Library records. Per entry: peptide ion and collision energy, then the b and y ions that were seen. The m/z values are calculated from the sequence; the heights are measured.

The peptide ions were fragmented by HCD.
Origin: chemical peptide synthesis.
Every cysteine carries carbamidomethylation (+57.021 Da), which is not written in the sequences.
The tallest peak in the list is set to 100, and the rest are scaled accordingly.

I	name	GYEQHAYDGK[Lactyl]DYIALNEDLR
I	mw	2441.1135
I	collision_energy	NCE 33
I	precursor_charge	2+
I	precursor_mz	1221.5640
1) 175.119 26 = y1
2) 221.092 17 = b2
3) 288.203 100 = y2
4) 350.135 11 = b3
5) 403.230 8 = y3
6) 615.252 20 = b5
7) 646.315 14 = y5
8) 686.289 37 = b6
9) 759.400 10 = y6
10) 830.437 23 = y7
11) 849.353 14 = b7
12) 943.521 8 = y8
13) 964.380 14 = b8
14) 1106.584 44 = y9
15) 1221.611 38 = y10
16) 1478.749 46 = y12
17) 1499.607 7 = b12
18) 1593.776 22 = y13
19) 1756.839 16 = y14
20) 1827.876 16 = y15
END

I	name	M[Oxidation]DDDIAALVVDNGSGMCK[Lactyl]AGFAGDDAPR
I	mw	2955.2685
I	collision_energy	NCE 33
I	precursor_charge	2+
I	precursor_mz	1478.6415
1) 175.119 22 = y1
2) 272.172 70 = y2
3) 343.209 100 = y3
4) 458.236 56 = y4
5) 573.263 16 = y5
6) 630.284 54 = y6
7) 701.321 43 = y7
8) 848.390 16 = y8
9) 905.411 65 = y9
10) 976.448 40 = y10
11) 1176.564 18 = y11
END

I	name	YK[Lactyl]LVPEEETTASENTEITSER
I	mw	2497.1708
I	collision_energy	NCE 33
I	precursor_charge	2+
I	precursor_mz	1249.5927
1) 175.119 6 = y1
2) 364.187 100 = b2
3) 391.194 4 = y3
4) 477.271 73 = b3
5) 492.241 9 = y4
6) 576.339 7 = b4
7) 605.325 7 = y5
8) 949.458 7 = y8
9) 1078.501 4 = y9
10) 1165.533 13 = y10
11) 1236.570 8 = y11
12) 1337.618 13 = y12
13) 1438.666 8 = y13
14) 1567.708 4 = y14
15) 1922.846 56 = y17
END

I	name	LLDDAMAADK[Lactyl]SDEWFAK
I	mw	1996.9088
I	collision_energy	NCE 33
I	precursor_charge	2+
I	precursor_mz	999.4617
1) 147.113 26 = y1
2) 218.150 28 = y2
3) 227.175 27 = b2
4) 342.202 21 = b3
5) 365.218 39 = y3
6) 457.229 20 = b4
7) 528.266 17 = b5
8) 551.298 52 = y4
9) 602.282 3 = b11++
10) 659.307 7 = b6
11) 680.340 36 = y5
12) 730.344 6 = b7
13) 795.367 25 = y6
14) 801.381 3 = b8
15) 882.399 44 = y7
16) 1082.515 48 = y8
17) 1197.542 62 = y9
18) 1268.579 81 = y10
19) 1339.616 100 = y11
20) 1470.657 53 = y12
21) 1541.694 12 = y13
22) 1656.721 8 = y14
23) 1771.748 11 = y15
END